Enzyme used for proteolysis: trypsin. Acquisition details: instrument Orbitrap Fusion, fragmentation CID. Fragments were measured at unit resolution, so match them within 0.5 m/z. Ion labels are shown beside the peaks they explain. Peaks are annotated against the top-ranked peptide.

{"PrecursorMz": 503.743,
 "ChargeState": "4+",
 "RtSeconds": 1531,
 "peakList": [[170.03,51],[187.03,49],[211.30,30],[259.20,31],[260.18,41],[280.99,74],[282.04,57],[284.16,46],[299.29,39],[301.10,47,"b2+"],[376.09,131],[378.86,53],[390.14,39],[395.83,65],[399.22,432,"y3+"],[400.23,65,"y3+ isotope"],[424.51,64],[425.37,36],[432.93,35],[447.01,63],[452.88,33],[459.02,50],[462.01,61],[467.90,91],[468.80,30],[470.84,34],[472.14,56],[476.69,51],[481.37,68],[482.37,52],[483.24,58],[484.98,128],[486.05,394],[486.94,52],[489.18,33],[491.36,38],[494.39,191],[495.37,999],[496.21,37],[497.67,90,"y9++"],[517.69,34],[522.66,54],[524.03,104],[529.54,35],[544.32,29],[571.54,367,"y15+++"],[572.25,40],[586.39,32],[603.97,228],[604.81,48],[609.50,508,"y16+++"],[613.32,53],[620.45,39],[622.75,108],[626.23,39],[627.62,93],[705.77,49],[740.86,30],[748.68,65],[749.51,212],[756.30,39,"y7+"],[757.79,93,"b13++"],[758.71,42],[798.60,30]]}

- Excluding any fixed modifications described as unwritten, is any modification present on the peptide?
  No, none to report.

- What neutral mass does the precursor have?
  Applying (m/z − 1.00728) × 4 yields 2010.943 Da.

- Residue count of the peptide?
  17 amino acid residues.

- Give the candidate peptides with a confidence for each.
  WNFRGQDNTHGNSVSHR
How sure: 99%
Also possible: none close